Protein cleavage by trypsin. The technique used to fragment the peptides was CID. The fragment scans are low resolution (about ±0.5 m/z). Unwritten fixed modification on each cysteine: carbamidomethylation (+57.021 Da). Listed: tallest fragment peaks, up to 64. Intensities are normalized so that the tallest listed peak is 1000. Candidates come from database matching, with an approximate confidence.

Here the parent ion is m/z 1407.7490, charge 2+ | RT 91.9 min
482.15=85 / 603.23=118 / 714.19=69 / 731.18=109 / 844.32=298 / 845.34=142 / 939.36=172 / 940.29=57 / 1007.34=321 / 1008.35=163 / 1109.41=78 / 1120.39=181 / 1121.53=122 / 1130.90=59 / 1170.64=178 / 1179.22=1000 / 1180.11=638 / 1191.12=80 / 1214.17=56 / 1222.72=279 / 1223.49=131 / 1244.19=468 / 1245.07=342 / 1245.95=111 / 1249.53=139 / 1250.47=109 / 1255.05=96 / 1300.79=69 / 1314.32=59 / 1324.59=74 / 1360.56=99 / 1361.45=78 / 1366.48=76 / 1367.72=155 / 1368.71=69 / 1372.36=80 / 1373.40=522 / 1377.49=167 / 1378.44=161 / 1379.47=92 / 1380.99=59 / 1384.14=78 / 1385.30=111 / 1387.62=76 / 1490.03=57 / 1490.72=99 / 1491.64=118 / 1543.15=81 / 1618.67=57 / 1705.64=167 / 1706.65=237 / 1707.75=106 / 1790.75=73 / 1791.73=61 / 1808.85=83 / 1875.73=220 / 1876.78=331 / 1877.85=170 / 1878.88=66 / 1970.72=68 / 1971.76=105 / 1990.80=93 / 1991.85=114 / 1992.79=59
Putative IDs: {"LGSLSPGVLDGLSQLQELYLQNNDLK": "99%"}
Monoisotopic mass: 2813.4811 Da; Mass error: +0.8 ppm; Bonds covered: 15 of 25; Stretches of unproven order: L1-L4, G7-L9, G11-L12, N22-K26
Fragment annotation: y5 at 603.23, y6-NH3 at 714.19, y6 at 731.18, y7 at 844.32, y7 13C at 845.34, b10 at 939.36, b10 13C at 940.29, y8 at 1007.34, y8 13C at 1008.35, b12 at 1109.41, y9 at 1120.39, y9 13C at 1121.53, y20^2+ at 1130.90, y21^2+ at 1179.22, y22^2+ at 1222.72, y10 at 1249.53, y10 13C at 1250.47, b14 at 1324.59, y11-NH3 at 1360.56, y11-NH3 13C at 1361.45, y11 at 1377.49, y11 13C at 1378.44, y12 at 1490.72, y13 at 1618.67, y14 at 1705.64, b18-NH3 at 1790.75, b18-NH3 13C at 1791.73, y16 at 1875.73, y17 at 1990.80, y17 13C at 1991.85